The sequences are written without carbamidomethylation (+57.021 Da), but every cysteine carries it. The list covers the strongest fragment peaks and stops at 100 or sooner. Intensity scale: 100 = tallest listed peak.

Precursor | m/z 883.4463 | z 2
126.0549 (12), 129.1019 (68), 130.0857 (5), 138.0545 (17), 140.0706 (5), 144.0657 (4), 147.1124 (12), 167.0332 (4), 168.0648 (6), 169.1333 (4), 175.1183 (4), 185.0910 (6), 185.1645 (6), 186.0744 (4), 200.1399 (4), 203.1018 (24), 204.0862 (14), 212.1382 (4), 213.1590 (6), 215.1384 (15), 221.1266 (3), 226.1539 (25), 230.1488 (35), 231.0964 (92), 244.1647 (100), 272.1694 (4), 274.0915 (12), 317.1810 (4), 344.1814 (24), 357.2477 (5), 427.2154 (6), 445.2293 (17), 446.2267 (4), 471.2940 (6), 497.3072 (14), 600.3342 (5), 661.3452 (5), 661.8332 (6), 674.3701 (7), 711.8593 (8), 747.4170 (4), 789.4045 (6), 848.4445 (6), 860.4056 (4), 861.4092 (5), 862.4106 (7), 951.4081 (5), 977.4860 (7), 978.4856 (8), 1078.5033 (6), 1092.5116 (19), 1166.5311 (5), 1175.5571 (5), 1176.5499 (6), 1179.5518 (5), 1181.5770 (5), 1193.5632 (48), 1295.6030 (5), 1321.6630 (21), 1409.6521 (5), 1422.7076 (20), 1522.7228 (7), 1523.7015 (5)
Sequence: TEITKTDETFENLPK
P(correct): 99%
Elemental formula: C77H124N18O29 | Matched intensity: 77% | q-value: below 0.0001
Peak assignments:
| m/z | ion |
|---|---|
| 129.1019 | y1-H2O |
| 130.0857 | y1-NH3 |
| 147.1124 | y1 |
| 203.1018 | a2 |
| 212.1382 | TK-H2O internal |
| 215.1384 | IT internal |
| 226.1539 | y2-H2O |
| 230.1488 | TK internal |
| 231.0964 | b2 |
| 244.1647 | y2 |
| 344.1814 | b3 |
| 357.2477 | y3 |
| 427.2154 | b4-H2O |
| 445.2293 | b4 |
| 446.2267 | TKTD internal |
| 471.2940 | y4 |
| 600.3342 | y5 |
| 661.3452 | y11²⁺ |
| 674.3701 | b6 |
| 711.8593 | y12²⁺ |
| 789.4045 | b7 |
| 848.4445 | y7 |
| 977.4860 | y8 |
| 978.4856 | y8 M+1 |
| 1092.5116 | y9 |
| 1175.5571 | y10-H2O |
| 1176.5499 | y10-NH3 |
| 1193.5632 | y10 |
| 1295.6030 | b11 |
| 1321.6630 | y11 |
| 1409.6521 | b12 |
| 1422.7076 | y12 |
| 1522.7228 | b13 |

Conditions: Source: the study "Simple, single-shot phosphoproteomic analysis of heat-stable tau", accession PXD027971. The study's record names Macaca mulatta and Rattus norvegicus. Conditions of this sample: material: dorsolateral prefrontal cortex; time: 15.5 years of age; age group: young; extract: heat-stable fraction, total lysate (unenriched). Enzymatic digestion was performed using trypsin. The mass spectrometer used for acquisition was Q Exactive.